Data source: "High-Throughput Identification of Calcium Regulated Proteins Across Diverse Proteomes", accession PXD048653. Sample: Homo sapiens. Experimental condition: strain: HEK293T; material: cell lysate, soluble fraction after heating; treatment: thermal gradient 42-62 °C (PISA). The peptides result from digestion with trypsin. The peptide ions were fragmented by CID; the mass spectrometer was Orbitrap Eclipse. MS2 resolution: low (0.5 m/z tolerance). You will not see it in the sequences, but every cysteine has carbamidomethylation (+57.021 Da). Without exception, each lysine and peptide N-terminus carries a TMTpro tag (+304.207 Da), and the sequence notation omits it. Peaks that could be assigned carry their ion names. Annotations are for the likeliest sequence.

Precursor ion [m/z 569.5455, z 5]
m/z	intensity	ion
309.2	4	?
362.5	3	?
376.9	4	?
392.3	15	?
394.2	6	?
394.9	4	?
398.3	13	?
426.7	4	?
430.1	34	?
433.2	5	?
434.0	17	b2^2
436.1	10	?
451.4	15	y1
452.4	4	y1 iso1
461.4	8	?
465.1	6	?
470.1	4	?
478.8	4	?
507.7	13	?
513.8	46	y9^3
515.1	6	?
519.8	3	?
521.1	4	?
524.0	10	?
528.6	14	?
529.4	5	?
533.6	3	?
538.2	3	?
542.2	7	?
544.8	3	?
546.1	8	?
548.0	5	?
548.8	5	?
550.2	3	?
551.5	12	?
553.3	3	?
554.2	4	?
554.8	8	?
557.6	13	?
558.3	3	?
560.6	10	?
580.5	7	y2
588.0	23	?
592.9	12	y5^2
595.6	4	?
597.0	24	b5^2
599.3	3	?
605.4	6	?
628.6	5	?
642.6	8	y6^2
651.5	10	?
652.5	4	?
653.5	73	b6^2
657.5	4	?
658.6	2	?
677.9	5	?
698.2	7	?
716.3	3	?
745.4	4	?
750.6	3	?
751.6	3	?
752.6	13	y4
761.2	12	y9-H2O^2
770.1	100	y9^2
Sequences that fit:
#1 EKPQTLPSAVKGDEK, probability 99%
Modified residues: only the fixed ones | Molecular formula: C102[13C]28H219N23[15N]8O37 | Precursor error: +0.0 ppm | Explained intensity: 48% | Protein: Nuclear inhibitor of protein phosphatase 1 (PPP1R8, Q12972) | Location: 128-142 | Precursor neutral mass: 2842.691 Da | Stretches of unproven order: E1-K2, P3-T5, P7-A9, G12-D13